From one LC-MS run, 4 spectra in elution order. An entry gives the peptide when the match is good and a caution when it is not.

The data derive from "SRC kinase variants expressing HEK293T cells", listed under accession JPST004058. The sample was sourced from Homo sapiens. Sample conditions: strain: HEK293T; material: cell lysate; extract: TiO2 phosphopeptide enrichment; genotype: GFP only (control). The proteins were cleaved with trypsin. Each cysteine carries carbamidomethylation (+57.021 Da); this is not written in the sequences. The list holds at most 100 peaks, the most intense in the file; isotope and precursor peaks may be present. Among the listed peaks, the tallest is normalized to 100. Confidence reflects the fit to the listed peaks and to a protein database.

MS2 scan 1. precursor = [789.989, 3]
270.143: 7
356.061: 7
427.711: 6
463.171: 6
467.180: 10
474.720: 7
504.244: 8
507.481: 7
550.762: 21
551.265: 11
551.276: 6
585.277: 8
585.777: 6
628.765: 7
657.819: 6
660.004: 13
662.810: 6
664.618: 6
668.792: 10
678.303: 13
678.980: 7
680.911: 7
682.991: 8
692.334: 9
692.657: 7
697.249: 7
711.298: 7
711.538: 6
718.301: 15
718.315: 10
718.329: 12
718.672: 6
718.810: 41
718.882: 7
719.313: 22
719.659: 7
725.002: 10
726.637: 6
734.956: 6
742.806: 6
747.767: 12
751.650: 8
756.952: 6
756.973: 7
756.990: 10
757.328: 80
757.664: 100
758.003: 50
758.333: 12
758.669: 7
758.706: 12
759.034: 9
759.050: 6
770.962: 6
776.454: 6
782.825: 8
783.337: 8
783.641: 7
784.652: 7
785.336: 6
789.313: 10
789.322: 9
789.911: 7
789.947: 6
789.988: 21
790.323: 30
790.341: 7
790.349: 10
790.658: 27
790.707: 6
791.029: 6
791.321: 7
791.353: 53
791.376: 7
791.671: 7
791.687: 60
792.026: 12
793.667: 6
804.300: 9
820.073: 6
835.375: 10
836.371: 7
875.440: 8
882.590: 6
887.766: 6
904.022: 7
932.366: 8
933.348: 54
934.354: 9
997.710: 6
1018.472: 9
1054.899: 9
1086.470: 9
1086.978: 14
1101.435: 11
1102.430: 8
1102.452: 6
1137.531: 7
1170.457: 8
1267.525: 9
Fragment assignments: 467.180 (b10 2+), 504.244 (y4), 550.762 (y9 2+), 551.265 (y9 2+ 13C), 585.277 (y10-H3PO4 2+), 585.777 (y10-H3PO4 2+ 13C), 718.315 (y12 2+), 747.767 (b15 2+), 757.328 (precursor-H3PO4 3+), 757.664 (precursor-H3PO4 3+ 13C), 758.003 (precursor-H3PO4 3+ 13C2), 758.333 (precursor-H3PO4 3+ 13C3), 782.825 (y13 2+), 789.988 (precursor 3+), 790.323 (precursor 3+ 13C), 790.658 (precursor 3+ 13C2), 804.300 (b9), 835.375 (b10-H3PO4), 836.371 (b10-H3PO4 13C), 933.348 (b10), 934.354 (b10 13C), 1101.435 (b12), 1102.430 (b12 13C), 1170.457 (b13-H3PO4), 1267.525 (y10)
Candidates, best first:
  S[Phospho]GGSGHAVAEPAS[Phospho]PEQELDQNK	0.70
  SGGS[Phospho]GHAVAEPAS[Phospho]PEQELDQNK	0.20
Localization is not certain.

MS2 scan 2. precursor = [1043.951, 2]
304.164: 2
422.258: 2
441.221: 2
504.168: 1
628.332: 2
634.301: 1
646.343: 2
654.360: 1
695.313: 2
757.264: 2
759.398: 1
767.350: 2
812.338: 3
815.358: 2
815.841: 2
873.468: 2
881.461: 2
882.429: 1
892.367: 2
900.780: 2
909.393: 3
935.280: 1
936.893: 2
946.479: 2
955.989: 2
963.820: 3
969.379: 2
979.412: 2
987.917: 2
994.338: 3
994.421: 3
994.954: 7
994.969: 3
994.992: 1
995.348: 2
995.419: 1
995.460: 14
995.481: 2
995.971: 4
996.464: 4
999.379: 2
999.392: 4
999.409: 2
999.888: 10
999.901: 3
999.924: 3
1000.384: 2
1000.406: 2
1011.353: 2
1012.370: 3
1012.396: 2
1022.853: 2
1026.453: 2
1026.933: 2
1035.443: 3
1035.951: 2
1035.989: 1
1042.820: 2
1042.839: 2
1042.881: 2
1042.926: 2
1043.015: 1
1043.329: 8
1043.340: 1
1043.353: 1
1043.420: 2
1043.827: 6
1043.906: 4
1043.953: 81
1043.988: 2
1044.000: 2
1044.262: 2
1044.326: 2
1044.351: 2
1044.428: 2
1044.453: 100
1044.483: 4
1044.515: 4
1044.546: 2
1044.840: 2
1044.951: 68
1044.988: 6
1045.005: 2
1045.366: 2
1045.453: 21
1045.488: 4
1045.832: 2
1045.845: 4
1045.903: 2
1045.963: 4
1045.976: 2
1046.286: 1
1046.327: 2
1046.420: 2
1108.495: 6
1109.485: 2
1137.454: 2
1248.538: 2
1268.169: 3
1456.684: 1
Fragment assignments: 304.164 (y2), 654.360 (b7), 812.338 (y6), 815.358 (y14 2+), 909.393 (y16 2+), 979.412 (b10), 994.421 (y8-NH3), 994.954 (precursor-H3PO4 2+), 1035.443 (precursor-NH3 2+), 1035.951 (precursor-NH3 2+ 13C), 1043.953 (precursor 2+), 1108.495 (y9), 1248.538 (y11-H3PO4)
Candidates, best first:
  TPASTPVSGT[Phospho]PQAS[Phospho]PMIER	0.70
  TPASTPVS[Phospho]GTPQAS[Phospho]PMIER	0.20
Localization is not certain.

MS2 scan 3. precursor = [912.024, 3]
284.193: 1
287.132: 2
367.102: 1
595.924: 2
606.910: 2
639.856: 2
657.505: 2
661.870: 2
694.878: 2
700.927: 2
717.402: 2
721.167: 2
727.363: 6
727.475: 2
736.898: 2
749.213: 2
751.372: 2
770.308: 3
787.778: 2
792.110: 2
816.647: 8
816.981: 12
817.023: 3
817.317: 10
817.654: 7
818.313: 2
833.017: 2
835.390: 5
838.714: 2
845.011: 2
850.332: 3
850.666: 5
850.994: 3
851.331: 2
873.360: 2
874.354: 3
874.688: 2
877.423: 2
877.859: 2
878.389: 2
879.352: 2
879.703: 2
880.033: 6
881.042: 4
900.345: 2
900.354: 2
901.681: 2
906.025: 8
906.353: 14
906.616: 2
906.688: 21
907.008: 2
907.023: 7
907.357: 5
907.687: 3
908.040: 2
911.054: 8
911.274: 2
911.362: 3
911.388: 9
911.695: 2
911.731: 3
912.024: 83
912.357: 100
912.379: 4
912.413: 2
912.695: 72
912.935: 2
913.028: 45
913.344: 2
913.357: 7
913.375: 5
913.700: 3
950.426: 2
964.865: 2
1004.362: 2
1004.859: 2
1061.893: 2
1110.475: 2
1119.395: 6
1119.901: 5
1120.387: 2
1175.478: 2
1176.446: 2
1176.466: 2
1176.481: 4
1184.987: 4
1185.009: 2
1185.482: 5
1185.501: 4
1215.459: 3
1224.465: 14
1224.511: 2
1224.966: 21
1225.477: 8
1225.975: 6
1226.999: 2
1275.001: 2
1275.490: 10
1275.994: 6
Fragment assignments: 287.132 (b3), 727.363 (b7), 770.308 (y13 2+), 816.647 (y21 3+), 816.981 (y21 3+ 13C), 817.317 (y21 3+ 13C2), 817.654 (y21 3+ 13C3), 835.390 (y7), 850.332 (y22 3+), 850.666 (y22 3+ 13C), 850.994 (y22 3+ 13C2), 851.331 (y22 3+ 13C3), 879.352 (precursor-H3PO4 3+), 906.025 (precursor-H2O 3+), 906.353 (precursor-NH3 3+), 906.688 (precursor-NH3 3+ 13C), 907.023 (precursor-NH3 3+ 13C2), 907.357 (precursor-NH3 3+ 13C3), 912.024 (precursor 3+), 912.357 (precursor 3+ 13C), 912.695 (precursor 3+ 13C2), 913.028 (precursor 3+ 13C3), 950.426 (y8), 1004.362 (y17 2+), 1004.859 (y17 2+ 13C), 1119.395 (y19 2+), 1119.901 (y19 2+ 13C), 1175.478 (y21-H3PO4 2+), 1215.459 (y21-H2O 2+), 1224.465 (y21 2+), 1224.966 (y21 2+ 13C), 1225.477 (y21 2+ 13C2), 1225.975 (y21 2+ 13C3), 1275.001 (y22 2+)
Candidates, best first:
  GQTPLTEGS[Phospho]EDLDGHS[Phospho]DPEESFAR	0.90

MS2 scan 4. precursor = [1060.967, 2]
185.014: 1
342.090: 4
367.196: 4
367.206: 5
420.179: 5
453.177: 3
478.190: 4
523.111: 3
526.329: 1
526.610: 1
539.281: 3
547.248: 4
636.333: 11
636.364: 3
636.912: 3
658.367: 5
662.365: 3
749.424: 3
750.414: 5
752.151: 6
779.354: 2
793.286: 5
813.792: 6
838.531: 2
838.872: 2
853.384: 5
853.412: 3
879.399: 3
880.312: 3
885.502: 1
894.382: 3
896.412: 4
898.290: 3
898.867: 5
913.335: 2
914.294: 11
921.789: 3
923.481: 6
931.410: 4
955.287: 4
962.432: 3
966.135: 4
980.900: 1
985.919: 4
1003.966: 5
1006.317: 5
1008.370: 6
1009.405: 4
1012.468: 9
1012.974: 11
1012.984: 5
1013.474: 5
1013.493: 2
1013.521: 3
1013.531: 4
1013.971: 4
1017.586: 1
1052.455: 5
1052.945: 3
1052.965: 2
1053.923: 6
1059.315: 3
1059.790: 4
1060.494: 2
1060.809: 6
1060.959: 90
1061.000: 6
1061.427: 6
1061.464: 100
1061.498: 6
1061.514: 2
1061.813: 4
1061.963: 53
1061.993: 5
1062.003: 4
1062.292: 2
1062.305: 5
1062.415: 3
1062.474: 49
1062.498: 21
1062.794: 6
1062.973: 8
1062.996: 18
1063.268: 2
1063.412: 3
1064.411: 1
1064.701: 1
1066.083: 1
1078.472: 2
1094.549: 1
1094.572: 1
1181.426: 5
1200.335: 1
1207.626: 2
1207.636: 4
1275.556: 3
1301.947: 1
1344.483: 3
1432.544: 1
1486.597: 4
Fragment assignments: 367.196 (y3), 478.190 (b4), 539.281 (y5), 636.333 (y6), 749.424 (y7), 879.399 (y17 2+), 914.294 (b8), 923.481 (y9), 1052.455 (precursor-NH3 2+), 1052.965 (precursor-NH3 2+ 13C), 1060.959 (precursor 2+), 1061.464 (precursor 2+ 13C), 1094.549 (y11), 1181.426 (b11-NH3), 1207.636 (y12)
Candidates, best first:
  SFENS[Phospho]PGDLGNSSLPTAGYK	0.90
  S[Phospho]FENSPGDLGNSSLPTAGYK	0.10
Localization is not certain.